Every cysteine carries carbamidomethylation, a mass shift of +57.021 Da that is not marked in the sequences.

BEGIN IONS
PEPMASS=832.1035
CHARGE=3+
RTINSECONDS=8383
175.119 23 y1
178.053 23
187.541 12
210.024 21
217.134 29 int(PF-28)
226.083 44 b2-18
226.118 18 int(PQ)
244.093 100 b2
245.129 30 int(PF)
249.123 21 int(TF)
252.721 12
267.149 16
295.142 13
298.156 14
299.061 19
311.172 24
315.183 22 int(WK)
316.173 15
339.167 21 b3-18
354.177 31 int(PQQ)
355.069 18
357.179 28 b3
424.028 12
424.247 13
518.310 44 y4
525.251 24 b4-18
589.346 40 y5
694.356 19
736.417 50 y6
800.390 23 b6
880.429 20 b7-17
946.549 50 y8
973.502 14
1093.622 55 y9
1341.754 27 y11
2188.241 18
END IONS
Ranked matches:
* ENIWKEPQQTFFLPFAPFVR (confidence 98%)
Modifications: none
Chemical formula: C122H172N28O29
Theoretical neutral mass: 2493.2845 Da
Share of listed intensity explained: 73%
Bond coverage: 10 of 19
Precursor neutral mass: 2493.289 Da
Residues whose order the peaks leave open: E1-N2, W4-E6, P7-Q9, T10-F11, L13-P14, P17-V19

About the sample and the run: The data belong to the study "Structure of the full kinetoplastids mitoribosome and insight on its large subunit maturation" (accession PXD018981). Species listed for the study: Leishmania tarentolae and Trypanosoma cruzi cruzi. Digested with trypsin. The instrument in this experiment was Q Exactive.